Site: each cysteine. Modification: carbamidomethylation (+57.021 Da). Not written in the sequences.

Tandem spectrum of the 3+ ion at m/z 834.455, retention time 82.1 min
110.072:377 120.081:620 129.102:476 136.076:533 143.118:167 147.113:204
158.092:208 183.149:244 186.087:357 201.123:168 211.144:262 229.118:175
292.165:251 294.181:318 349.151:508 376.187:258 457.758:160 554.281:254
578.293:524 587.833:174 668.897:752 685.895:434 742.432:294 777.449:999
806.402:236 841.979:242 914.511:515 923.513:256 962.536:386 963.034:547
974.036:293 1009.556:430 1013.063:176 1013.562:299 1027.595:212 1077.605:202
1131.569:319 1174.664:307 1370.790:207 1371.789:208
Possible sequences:
* NAYKTPLLDDPVFIHPSSVLFK - confident, 99%
Formula: C119H181N27O32
Matched intensity: 77%
Bonds covered: 11 of 21
Species: Homo sapiens
Observed mass: 2500.343 Da
Order taken from the database: N1-A2, P6-D10, P11-V12, P16-L20
Identified fragments: immonium H at 110.072; immonium F at 120.081; y1-18 at 129.102; immonium Y at 136.076; y1 at 147.113; a2 at 158.092; int. PL-28 at 183.149; b2 at 186.087; int. LD-28 at 201.123; int. PL at 211.144; int. LD at 229.118; int. YK at 292.165; y2 at 294.181; b3 at 349.151; y8^2+ at 457.758; int. PLLDD at 554.281; b5 at 578.293; y10^2+ at 587.833; y12^2+ at 685.895; y7 at 777.449; y8 at 914.511; y17^2+ at 962.536; y17^2+ iso1 at 963.034; y18^2+ at 1013.063; y18^2+ iso1 at 1013.562; y9 at 1027.595; b10 at 1131.569; y10 at 1174.664; y12 at 1370.790; y12 iso1 at 1371.789

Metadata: The sample was taken from Homo sapiens. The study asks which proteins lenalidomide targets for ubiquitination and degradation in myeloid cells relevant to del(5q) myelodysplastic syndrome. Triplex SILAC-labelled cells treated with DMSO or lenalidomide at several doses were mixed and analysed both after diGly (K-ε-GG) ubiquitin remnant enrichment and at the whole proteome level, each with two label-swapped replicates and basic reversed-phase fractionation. Conditions of this sample: extract: whole proteome; method: triplex SILAC (light/medium/heavy), basic reversed-phase fractionation, Q Exactive; silac mix: light DMSO, medium lenalidomide 1 uM, heavy lenalidomide 10 uM; fraction: 03. Proteolytic enzyme: trypsin. Fragmentation type: HCD.